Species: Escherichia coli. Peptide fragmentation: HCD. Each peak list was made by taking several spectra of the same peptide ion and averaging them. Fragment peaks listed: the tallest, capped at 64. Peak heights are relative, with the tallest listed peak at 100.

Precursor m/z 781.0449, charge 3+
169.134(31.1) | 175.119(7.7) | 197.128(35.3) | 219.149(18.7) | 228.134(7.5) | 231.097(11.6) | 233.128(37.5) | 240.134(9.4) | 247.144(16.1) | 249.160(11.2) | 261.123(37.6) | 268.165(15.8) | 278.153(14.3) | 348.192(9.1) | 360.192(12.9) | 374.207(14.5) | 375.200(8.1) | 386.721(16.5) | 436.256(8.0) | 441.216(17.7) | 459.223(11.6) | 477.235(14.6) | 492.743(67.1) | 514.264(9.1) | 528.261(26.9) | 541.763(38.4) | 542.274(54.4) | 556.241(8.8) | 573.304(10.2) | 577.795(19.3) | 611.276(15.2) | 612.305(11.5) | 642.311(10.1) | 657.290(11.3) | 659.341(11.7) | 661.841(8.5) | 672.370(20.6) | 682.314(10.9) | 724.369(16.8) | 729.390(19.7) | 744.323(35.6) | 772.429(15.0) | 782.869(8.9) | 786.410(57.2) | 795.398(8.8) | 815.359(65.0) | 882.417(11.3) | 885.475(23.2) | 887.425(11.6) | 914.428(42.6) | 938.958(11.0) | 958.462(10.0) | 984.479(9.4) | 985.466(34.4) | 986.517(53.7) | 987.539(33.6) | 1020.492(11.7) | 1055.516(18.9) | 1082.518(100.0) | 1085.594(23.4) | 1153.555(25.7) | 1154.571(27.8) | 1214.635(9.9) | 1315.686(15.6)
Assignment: VPYIAQVM(cam)NDAPAVASTDYMK
Confidence: probable, 90%
Alternatives: VPYIAQVMND(cam)APAVASTDYMK (unlikely, 5%)
Chemical formula: C103H161N25O33S2
Backbone bonds with an ion: 13 of 20
Order not shown by the fragments: V1-P2, I4-Q6, V7-D10, M20-K21
Marked peaks, assuming the first: 1082.518 [y10], 815.359 [y7], 914.428 [y8], 541.763 [y10^2+], 261.123 [y2-17], 744.323 [y6], 197.128 [b2], 985.466 [y9], 169.134 [a2], 1154.571 [y11 isotope], 1153.555 [y11], 672.370 [b6], 441.216 [y3], 268.165 [internal PAV], 374.207 [internal PYI], 278.153 [y2], 360.192 [b3], 657.290 [y5], 573.304 [internal PYIAQ], 240.134 [internal APA], 348.192 [internal YIA], 556.241 [y4]